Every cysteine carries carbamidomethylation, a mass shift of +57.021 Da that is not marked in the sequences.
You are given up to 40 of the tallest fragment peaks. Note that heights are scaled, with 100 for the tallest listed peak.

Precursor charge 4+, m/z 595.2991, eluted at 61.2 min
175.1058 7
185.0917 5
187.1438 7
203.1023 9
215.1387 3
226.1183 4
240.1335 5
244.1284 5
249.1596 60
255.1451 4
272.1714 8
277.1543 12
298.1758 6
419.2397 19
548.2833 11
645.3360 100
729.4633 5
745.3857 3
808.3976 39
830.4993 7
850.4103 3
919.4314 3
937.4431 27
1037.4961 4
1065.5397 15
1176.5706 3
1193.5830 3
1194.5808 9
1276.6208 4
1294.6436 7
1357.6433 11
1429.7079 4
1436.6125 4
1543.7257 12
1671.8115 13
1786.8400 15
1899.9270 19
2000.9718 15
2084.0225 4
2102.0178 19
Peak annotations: y2 +PR at 272.1714, y3 +F at 419.2397, y4 +E at 548.2833, y5 +P at 645.3360, y6 +Y at 808.3976, y7 +E at 937.4431, y8 +K at 1065.5397, y9 +E at 1194.5808, y10 +Y at 1357.6433, y11 +W at 1543.7257, y12 +K at 1671.8115, y13 +D at 1786.8400, y14 +L at 1899.9270, y15 +T at 2000.9718, y16 +T at 2102.0178, b2 +YL at 277.1543, y2-NH3 at 255.1451, y7-H2O at 919.4314, y9-H2O at 1176.5706, y16-H2O at 2084.0225, a2 at 249.1596, int TT-CO at 175.1058, int TT-H2O at 185.0917, int LT-CO at 187.1438, int TT at 203.1023, int LT at 215.1387, int DK at 244.1284
Best candidate: YLTTLDKWYEKEYPEFPR
How sure: 99%
Formula: C114H160N24O32 | Explained intensity: 89% | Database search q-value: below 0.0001 | Protein: V-type proton ATPase catalytic subunit A (SMACR_07533, A0A8S8ZUJ3) | Precursor neutral mass: 2377.167 Da | Order not fixed by the main ion series: Y1-L2, P17-R18

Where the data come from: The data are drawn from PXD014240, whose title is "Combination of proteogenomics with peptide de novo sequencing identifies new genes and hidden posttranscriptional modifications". The sample material stems from Sordaria macrospora. Sample conditions: strain: R19027 (wild type); genotype: wild type; genome: PRJNA391581; material: mycelium; time: 7 days; medium: BMM liquid medium; method: trypsin digestion, pH 8. Protease for the digest: trypsin.